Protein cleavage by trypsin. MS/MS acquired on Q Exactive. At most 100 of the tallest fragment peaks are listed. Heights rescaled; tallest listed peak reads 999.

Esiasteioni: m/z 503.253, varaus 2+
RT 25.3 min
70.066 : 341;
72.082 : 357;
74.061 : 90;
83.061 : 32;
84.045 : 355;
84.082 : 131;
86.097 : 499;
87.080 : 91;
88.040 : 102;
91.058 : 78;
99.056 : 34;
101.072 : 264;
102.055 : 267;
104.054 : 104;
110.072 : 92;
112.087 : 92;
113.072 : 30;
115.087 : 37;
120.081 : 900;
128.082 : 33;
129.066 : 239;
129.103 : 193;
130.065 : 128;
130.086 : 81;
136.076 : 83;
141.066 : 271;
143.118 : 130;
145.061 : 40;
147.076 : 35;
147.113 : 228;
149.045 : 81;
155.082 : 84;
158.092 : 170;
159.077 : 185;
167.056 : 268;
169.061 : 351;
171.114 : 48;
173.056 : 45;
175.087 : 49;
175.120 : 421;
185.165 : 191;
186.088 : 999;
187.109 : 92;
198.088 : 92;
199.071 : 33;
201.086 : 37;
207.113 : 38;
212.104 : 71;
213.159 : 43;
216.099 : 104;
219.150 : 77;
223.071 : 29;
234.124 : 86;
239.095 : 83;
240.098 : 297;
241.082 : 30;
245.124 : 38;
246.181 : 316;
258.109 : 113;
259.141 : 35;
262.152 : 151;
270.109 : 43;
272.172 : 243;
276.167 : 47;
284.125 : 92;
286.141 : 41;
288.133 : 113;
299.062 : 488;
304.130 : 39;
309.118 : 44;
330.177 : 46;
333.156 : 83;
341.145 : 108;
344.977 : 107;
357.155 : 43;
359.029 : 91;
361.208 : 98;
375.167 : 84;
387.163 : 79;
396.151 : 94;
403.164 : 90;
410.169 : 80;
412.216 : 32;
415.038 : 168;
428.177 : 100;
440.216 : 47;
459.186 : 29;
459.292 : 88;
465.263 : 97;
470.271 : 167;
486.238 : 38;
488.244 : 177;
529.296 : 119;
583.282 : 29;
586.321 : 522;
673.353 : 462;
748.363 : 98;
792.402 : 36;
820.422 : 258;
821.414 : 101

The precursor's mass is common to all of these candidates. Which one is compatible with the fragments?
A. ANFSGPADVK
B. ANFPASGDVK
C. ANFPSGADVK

ANFSGPADVK, labeled A. b and y ions matched to peaks: 9 for A, 7 for B and 7 for C.

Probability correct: 0.99
Fragment matches:
70.066 → imm(P)
72.082 → imm(V)
84.082 → imm(K-NH3)
88.040 → imm(D)
120.081 → imm(F)
129.103 → y1-H2O+
130.086 → y1-NH3+
147.113 → y1+
158.092 → a2+
169.061 → b2-NH3+
186.088 → b2+
246.181 → y2+
284.125 → int PAD
286.141 → int ADV
333.156 → b3+
341.145 → int GPAD
361.208 → y3+
403.164 → b4-NH3+
529.296 → y5+
586.321 → y6+
673.353 → y7+
820.422 → y8+